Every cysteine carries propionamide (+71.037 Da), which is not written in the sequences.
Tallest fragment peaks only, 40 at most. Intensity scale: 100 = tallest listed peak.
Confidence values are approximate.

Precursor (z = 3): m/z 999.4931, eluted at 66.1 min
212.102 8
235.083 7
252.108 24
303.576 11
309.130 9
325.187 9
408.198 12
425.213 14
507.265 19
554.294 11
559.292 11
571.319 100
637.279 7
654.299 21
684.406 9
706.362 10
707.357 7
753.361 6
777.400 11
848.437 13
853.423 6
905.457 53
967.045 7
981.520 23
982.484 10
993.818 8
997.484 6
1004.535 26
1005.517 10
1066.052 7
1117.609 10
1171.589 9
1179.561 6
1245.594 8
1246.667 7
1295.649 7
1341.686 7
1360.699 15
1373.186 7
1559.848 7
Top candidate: NHGVVM[+15.9949]PDANKENTLNQ[+0.9840]LVGAAFGAAGQR, probability 55% / NHGVVM[+15.9949]PDANKENTLN[+0.9840]QLVGAAFGAAGQR, probability 40%
Source protein: Methylmalonate-semialdehyde/malonate-semialdehyde dehydrogenase [acylating], mitochondrial (ALDH6A1, Q07536)
Location: 290-318
Taxon: Bos taurus
Explained peaks for the first candidate: 559.292 [y_6] | 706.362 [y_7] | 777.400 [y_8] | 848.437 [y_9] | 905.457 [y_10] | 1004.535 [y_11] | 1117.609 [y_12] | 1246.667 [y_13] | 1360.699 [y_14] | 1066.052 [y_21++] | 1245.594 [y_24++] | 1373.186 [y_27++] | 252.108 [b_2] | 309.130 [b_3] | 408.198 [b_4] | 507.265 [b_5] | 654.299 [b_6] | 1179.561 [b_11] | 235.083 [b_2-NH3] | 637.279 [b_6-NH3] | 993.818 [parent-NH3+++]

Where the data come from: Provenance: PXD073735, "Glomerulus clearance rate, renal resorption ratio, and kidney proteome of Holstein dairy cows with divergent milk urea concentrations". The sample is from Bos taurus. The sample: strain: German Holstein; material: kidney cortex and medulla; medium: total mixed ration, 15% crude protein. The sample was digested using trypsin. Instrument | Q Exactive HF.